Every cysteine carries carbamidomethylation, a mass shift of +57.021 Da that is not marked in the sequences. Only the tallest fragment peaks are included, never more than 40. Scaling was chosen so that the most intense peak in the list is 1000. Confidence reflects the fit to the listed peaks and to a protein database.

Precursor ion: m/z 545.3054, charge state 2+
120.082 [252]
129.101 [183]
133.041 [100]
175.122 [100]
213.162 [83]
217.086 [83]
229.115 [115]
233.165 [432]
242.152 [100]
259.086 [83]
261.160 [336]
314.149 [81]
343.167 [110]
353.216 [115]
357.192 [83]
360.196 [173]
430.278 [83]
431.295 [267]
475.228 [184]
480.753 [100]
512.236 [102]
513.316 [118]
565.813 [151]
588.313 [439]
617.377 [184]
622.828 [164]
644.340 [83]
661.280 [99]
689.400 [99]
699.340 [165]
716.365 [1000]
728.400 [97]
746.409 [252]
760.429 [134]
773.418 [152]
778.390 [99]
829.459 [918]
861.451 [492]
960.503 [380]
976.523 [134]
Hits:
1. LFLQIDNAR: 99%
Modifications: none; Calculated mass: 1088.5978 Da; Intensity explained: 54%; Bonds covered: 7 of 8; Neutral mass: 1088.596 Da; Residues the ladder does not order: N7-A8
Peak annotations: 175.122 y1, 360.196 y3, 475.228 y4, 588.313 y5, 716.365 y6, 829.459 y7, 976.523 y8, 261.160 b2, 343.167 y3-NH3, 229.115 y4-H2O 2+, 699.340 y6-NH3, 233.165 a2, 242.152 internal LQ, 120.082 F immonium

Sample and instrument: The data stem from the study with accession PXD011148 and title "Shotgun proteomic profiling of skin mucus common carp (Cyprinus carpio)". The sample was obtained from Cyprinus carpio. Recorded for this sample: material: skin mucus; treatment: non-exposed control; group: non-exposed control. Proteolysis: trypsin. The mass spectrometer was TripleTOF 5600.